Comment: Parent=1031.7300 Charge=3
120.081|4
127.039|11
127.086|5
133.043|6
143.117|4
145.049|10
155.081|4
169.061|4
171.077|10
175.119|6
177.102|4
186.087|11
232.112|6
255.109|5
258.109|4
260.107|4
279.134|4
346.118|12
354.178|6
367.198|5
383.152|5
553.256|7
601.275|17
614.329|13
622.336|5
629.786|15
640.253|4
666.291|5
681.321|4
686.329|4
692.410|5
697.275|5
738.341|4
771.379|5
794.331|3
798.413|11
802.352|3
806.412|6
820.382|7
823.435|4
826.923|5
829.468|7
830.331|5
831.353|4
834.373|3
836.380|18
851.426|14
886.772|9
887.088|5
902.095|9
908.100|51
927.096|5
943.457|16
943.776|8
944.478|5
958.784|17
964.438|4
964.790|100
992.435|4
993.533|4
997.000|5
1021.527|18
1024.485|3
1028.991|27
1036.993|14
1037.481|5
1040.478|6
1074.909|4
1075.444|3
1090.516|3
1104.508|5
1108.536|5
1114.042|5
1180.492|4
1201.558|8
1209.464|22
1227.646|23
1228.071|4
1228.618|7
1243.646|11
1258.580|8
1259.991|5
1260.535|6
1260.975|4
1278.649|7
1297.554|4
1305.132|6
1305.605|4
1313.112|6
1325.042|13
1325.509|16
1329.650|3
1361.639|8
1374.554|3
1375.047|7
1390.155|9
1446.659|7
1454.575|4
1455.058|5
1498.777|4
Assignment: not identified
Precursor neutral mass: 3092.168 Da

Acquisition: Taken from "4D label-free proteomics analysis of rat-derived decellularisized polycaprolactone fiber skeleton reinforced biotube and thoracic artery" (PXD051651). Derived from Rattus norvegicus. Conditions of this sample: material: decellularized polycaprolactone fiber reinforced biotube. enzyme=trypsin. The peptide ions were fragmented by HCD; the mass spectrometer was Orbitrap Fusion.